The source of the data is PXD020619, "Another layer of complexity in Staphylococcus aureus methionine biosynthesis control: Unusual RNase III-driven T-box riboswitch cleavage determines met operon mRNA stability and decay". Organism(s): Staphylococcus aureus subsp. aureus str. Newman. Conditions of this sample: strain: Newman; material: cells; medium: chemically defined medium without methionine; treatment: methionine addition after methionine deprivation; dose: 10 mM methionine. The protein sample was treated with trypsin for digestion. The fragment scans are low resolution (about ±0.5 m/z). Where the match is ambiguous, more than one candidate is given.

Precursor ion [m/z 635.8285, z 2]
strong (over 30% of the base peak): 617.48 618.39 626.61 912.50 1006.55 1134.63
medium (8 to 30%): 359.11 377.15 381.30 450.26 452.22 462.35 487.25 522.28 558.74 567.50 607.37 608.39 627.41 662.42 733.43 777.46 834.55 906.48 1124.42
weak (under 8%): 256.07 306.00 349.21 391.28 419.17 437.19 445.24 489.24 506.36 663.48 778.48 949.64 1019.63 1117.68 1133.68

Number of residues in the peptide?
The peptide has 12 residues.

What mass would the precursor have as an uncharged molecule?
The m/z less the proton mass (1.00728), all multiplied by 2, is 1269.642 Da.

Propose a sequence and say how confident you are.
K(+8)QGDTFVTSGGR(+10) [0.99]

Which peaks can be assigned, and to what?
419.17 b4-H2O; 437.19 b4; 487.25 y5; 626.61 p-H2O++; 733.43 y7; 834.55 y8; 949.64 y9; 1006.55 y10; 1117.68 y11-NH3; 1134.63 y11

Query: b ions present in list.
b4.

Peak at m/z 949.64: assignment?
The peak at m/z 949.64 is assigned to y9, which represents the last 9 residues (DTFVTSGGR), charge 1+.